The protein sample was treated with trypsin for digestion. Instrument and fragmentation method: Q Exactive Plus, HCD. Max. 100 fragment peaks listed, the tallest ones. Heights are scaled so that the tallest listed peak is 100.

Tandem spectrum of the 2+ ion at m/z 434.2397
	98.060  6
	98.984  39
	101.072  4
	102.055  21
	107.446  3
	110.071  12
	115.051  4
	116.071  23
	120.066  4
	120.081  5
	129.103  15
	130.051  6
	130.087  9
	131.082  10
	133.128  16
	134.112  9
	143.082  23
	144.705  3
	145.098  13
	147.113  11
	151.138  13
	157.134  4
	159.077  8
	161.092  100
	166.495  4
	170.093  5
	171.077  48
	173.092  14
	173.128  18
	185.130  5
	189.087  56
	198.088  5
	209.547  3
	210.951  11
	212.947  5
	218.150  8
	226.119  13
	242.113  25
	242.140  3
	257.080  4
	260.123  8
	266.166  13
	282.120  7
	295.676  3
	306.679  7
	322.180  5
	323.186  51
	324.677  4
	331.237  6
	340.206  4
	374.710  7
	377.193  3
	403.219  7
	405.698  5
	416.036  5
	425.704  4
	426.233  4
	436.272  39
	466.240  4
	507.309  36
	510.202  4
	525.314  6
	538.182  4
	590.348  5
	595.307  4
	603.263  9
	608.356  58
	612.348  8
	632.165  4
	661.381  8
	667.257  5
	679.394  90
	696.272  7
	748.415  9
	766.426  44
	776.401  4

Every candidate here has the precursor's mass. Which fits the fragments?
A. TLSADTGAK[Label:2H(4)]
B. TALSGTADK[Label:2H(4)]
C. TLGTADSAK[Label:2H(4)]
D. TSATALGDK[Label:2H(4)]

(D)
Matches among the b and y ions: 2 for A, 4 for B, 2 for C and 10 for D.

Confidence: 99%
Fragment ions: 151.138: y(1); 266.166: y(2); 323.186: y(3); 436.272: y(4); 507.309: y(5); 608.356: y(6); 679.394: y(7); 766.426: y(8); 189.087: b(2); 260.123: b(3); 133.128: y(1)-H2O; 134.112: y(1)-NH3; 590.348: y(6)-H2O; 295.676: y(6)-H2O++; 661.381: y(7)-H2O; 748.415: y(8)-H2O; 374.710: y(8)-H2O++; 171.077: b(2)-H2O; 242.113: b(3)-H2O; 161.092: a(2); 131.082: internal-SA-CO; 145.098: internal-AT-CO; 157.134: internal-AL-CO; 159.077: internal-SA; 173.092: internal-AT; 185.130: internal-AL